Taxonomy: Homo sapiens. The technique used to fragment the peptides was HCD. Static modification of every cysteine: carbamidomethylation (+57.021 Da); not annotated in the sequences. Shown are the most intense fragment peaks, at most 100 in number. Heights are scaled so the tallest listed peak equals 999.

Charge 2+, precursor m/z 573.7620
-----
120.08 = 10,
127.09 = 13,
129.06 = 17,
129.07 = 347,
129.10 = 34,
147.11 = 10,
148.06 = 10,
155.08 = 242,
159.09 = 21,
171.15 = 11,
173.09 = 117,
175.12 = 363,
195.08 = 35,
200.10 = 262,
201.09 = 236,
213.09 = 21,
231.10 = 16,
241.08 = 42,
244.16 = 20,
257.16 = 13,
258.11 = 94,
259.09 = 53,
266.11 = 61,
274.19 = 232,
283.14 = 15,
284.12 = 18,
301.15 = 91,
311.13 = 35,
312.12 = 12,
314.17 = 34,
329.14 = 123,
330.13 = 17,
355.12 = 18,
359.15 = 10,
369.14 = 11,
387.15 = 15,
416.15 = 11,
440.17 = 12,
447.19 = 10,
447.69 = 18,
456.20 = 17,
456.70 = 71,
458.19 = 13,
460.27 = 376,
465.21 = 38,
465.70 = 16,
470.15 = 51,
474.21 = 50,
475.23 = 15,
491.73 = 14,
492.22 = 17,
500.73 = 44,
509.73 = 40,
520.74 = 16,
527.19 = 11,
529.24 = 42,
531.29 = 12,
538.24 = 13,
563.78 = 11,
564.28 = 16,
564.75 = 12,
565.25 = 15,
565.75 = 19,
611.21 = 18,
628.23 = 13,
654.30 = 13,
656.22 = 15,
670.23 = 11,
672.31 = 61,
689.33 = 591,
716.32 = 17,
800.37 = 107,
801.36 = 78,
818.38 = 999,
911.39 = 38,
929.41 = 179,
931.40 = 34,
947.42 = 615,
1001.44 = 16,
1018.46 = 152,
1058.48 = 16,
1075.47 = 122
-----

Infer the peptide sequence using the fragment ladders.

Charge 2+ and m/z 573.7620 put the neutral mass of the precursor at 1145.509 Da.

The y-ion series, read from the C-terminus, with a start of 19.018 (water plus a proton):
y1 175.12: +156.10 = R
y2 274.19: +99.07 = V
y3 460.27: +186.08 = W
y5 689.33: +229.06 = a gap consistent with D + N
y6 818.38: +129.05 = E
y7 947.42: +129.04 = E
y8 1018.46: +71.04 = A
y9 1075.47: +57.01 = G
What remains between the final y ion and the whole peptide (MH+)? 71.05 = A

b series read N-terminus first; origin at a proton (1.007):
b? 129.07: +128.06 = a gap consistent with Q, or A + G
b? 200.10: +71.03 = A
b? 329.14: +129.04 = E
b? 458.19: +129.05 = E

These singly charged ions give only part of the sequence: AGAEE[229.06]WVR.

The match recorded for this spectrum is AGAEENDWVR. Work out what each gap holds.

ND weighs 229.070, for the gap of 229.06.
Total: 1145.510 Da calculated, 1145.509 Da from the precursor.

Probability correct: 99%
What each peak is:
129.07 b2
159.09 Imm-W
173.09 int(AE-28)
175.12 y1
200.10 b3
201.09 int(AE)
231.10 int(EE-28)
241.08 int(EE-18)
257.16 y2-17
258.11 int(GAE)
259.09 int(EE)
274.19 y2
301.15 a4
311.13 b4-18
312.12 int(AEE-18)
329.14 b4
330.13 int(AEE)
387.15 int(GAEE)
416.15 int(NDW)
440.17 b5-18
458.19 b5
460.27 y3
465.21 y7-18^2+
465.70 y7-17^2+
474.21 y7^2+
500.73 y8-18^2+
509.73 y8^2+
529.24 y9-18^2+
538.24 y9^2+
564.75 prec-18^2+
565.25 prec-17^2+
670.23 b7-17
672.31 y5-17
689.33 y5
800.37 y6-18
801.36 y6-17
818.38 y6
929.41 y7-18
947.42 y7
1018.46 y8
1075.47 y9